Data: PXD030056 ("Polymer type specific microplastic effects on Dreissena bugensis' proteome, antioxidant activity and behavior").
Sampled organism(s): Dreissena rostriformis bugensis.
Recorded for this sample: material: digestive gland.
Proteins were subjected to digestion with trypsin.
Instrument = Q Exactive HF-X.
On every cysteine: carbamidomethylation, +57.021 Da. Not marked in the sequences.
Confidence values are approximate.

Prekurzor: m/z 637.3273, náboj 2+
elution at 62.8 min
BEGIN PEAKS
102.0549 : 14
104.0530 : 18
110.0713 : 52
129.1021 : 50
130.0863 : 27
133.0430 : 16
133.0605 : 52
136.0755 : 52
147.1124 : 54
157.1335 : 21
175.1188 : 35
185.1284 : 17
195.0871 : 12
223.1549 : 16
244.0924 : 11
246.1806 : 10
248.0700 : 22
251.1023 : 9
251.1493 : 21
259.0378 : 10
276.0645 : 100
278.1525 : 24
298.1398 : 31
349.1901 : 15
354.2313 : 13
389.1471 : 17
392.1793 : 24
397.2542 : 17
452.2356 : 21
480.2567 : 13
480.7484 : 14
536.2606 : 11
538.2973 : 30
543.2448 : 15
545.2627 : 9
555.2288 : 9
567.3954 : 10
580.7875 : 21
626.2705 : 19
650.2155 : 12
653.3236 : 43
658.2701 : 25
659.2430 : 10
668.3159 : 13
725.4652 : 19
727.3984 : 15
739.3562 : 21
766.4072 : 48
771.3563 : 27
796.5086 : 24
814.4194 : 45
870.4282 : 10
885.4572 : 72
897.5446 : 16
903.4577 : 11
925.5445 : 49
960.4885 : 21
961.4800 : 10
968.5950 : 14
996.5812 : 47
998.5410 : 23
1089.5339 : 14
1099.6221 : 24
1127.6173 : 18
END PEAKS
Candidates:
1) LAEGHIDYLSR (prob. 0.99)
Modifications: none | Formula: C56H88N16O18 | Precursor error: -4.9 ppm | Share of listed intensity explained: 33% | Neutral mass: 1272.640 Da
Interpreted peaks:
m/z 885.4572: y7-H2O
m/z 110.0713: Imm-H
m/z 136.0755: Imm-Y
m/z 766.4072: y6
m/z 653.3236: y5
m/z 175.1188: y1
m/z 538.2973: y4
m/z 392.1793: int(IDY)
m/z 580.7875: y10++
m/z 960.4885: y8
m/z 452.2356: y7++
m/z 157.1335: a2
m/z 185.1284: b2
m/z 102.0549: Imm-E
m/z 480.7484: y8++
m/z 1089.5339: y9
m/z 536.2606: y9-H2O++